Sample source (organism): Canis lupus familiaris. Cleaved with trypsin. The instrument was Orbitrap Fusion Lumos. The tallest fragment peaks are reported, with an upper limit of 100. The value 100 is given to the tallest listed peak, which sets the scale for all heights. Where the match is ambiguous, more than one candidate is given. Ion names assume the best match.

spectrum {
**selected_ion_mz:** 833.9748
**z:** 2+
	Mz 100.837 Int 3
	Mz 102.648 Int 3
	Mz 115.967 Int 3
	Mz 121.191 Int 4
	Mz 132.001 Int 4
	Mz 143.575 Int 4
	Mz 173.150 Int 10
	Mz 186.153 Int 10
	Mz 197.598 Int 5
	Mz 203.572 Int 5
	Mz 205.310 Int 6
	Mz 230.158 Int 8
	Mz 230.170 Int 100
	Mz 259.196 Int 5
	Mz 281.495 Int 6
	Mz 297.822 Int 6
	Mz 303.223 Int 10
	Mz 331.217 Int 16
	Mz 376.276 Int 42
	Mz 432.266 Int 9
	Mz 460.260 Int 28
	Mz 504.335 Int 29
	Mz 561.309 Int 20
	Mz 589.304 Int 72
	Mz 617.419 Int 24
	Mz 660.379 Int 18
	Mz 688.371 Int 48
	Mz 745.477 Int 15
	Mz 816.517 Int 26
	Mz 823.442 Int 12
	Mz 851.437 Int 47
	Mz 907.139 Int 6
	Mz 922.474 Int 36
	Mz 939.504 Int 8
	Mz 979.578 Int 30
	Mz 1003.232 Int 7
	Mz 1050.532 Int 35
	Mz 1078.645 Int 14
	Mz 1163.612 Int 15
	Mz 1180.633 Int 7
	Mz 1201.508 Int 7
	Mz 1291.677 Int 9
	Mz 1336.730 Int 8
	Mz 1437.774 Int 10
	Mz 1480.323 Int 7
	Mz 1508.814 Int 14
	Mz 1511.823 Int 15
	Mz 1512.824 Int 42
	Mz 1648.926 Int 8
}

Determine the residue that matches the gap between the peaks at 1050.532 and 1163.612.
Measured gap 113.080 versus residue mass 113.084: a match to leucine or isoleucine (L/I).

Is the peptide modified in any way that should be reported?
Yes, record a TMT 6/10/11-plex tag on the N-terminus and a TMT 6/10/11-plex tag on K10.

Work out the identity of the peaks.
376.28 y(1) +K[+229.1629], 504.34 y(2) +Q, 617.42 y(3) +L, 745.48 y(4) +Q, 816.52 y(5) +A, 979.58 y(6) +Y, 1078.65 y(7) +V, 1336.73 y(9) +EE, 331.22 b(1) +[+229.1629]-T, 460.26 b(2) +E, 589.30 b(3) +E, 688.37 b(4) +V, 851.44 b(5) +Y, 922.47 b(6) +A, 1050.53 b(7) +Q, 1163.61 b(8) +L, 1291.68 b(9) +Q, 303.22 a(1), 432.27 a(2), 561.31 a(3), 660.38 a(4), 823.44 a(5), 230.17 whole tag

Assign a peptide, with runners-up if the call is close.
[+229.1629]-TEEVYAQLQK[+229.1629], 99%

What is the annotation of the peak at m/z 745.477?
What appears at m/z 745.477 is y(4), namely the last 4 residues (QLQK), charge 1+.

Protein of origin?
Coiled-coil and C2 domain-containing protein 1B (CC2D1B, A0A8I3S4A1), residues 624 to 633 (shared; other genes: 1).